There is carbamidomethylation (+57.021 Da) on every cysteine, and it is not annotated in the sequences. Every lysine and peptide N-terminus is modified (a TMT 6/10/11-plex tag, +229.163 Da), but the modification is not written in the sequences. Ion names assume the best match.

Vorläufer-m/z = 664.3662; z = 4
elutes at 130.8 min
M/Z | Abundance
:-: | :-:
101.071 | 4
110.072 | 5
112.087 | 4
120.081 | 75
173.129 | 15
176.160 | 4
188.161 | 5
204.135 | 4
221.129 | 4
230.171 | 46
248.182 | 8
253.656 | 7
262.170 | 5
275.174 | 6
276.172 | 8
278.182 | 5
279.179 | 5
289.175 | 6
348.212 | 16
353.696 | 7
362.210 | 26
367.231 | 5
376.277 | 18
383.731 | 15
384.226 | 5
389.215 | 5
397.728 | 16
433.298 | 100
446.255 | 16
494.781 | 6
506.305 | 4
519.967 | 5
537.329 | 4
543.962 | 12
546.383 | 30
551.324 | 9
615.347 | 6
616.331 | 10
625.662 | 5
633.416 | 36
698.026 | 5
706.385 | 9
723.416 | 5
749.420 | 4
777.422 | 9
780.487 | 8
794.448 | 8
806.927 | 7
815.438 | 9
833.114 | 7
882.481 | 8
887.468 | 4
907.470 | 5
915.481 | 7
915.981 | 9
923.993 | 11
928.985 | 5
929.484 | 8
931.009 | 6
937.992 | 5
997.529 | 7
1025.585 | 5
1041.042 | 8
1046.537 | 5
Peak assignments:
376.277 y1
433.298 y2
546.383 y3
633.416 y4
780.487 y5
1025.585 y8
882.481 y14^2+
931.009 y15^2+
367.231 b1
262.170 b2^2+
723.416 b4
362.210 b4^2+
794.448 b5
397.728 b5^2+
446.255 b6^2+
494.781 b7^2+
551.324 b8^2+
815.438 b12^2+
543.962 b12^3+
887.468 b14^2+
937.992 b15^2+
625.662 b15^3+
506.305 b2-17
253.656 b2-17^2+
289.175 b3-17^2+
706.385 b4-17
353.696 b4-17^2+
389.215 b5-17^2+
749.420 b11-17^2+
806.927 b12-17^2+
928.985 b15-18^2+
929.484 b15-17^2+
1046.537 b17-17^2+
101.071 imm. Q
110.072 imm. H
112.087 imm. R-17
120.081 imm. F
230.171 tag ion
Best hit: HRAEAPPLQREDSGTFSLGK
Assignment confidence: 99%
Could also be: -
Formula: C110[13C]8H190N32[15N]2O35 | Mass error: +0.6 ppm | Explained intensity: 74% | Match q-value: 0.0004 | Protein match: Interferon-inducible double-stranded RNA-dependent protein kinase activator A (Prkra, Q9WTX2) | Residues: 6-25 | Measured neutral mass: 2653.436 Da | Stretches of unproven order: A3-E4, Q9-D12, S13-G14

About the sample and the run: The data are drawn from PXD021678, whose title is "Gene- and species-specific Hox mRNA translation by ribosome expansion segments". This sample is of Mus musculus origin. The sample: strain: C3H/10T1/2; material: cell lysate; extract: 4xS1m aptamer RNA pulldown, RNase A eluate. Proteins were subjected to digestion with trypsin. The measurements used LTQ Orbitrap Elite as the mass spectrometer and HCD for fragmentation.